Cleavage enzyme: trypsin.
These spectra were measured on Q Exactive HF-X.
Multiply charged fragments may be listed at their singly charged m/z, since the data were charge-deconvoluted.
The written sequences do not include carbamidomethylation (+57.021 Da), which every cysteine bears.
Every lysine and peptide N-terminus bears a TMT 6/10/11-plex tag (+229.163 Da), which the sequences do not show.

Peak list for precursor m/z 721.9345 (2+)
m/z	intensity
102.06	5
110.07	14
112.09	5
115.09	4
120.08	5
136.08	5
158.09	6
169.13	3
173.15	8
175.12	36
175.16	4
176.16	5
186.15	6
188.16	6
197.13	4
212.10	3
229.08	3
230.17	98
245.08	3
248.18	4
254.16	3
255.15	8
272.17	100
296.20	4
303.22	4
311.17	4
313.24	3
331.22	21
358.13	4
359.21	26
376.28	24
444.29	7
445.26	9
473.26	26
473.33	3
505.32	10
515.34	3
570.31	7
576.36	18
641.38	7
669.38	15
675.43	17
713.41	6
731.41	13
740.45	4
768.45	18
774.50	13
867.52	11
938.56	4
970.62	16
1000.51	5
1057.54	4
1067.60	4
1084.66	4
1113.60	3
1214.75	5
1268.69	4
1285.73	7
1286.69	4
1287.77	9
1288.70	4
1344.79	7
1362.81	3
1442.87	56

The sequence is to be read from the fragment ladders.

From precursor m/z 721.9345 and charge 2+, the neutral mass comes to 1441.854 Da.

We read the y series from the C-terminus, starting from water plus a proton (19.018):
y1 376.28: +357.26 = K(+229.16)
y2 505.32: +129.04 = E
y3 576.36: +71.04 = A
y4 675.43: +99.07 = V
y5 774.50: +99.07 = V
y7 970.62: +196.12 = a gap that fits P + V (order open)
y8 1084.66: +114.04 = N
Between the last y ion and the whole peptide (MH+): 358.20 = E with the terminal +229.16

b fragments, read from the N-terminus, starting with one proton (1.007):
b1 359.21: +358.20 = E with the terminal +229.16
b2 473.26: +114.05 = N
b3 570.31: +97.05 = P
b4 669.38: +99.07 = V
b5 768.45: +99.07 = V
b6 867.52: +99.07 = V
b7 938.56: +71.04 = A
b8 1067.60: +129.04 = E
Mass difference, last b ion to MH+ minus H2O: 357.25 = K(+229.16)

The spectrum matches ENPVVVAEK, whose calculated mass is 1441.855 Da.

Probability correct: 99%
Explained peaks:
tag ion	230.17
parent	1442.87
b2	473.26
b1	359.21
y1	376.28
a1	331.22
b5	768.45
y3	576.36
y4	675.43
y7	970.62
b4	669.38
y5	774.50
b6	867.52
y2	505.32
a2	445.26
b3	570.31
a4	641.38
Imm-E	102.06
internal PVV	296.20
b7	938.56
y8	1084.66
internal NPV	311.17
a5	740.45
b8	1067.60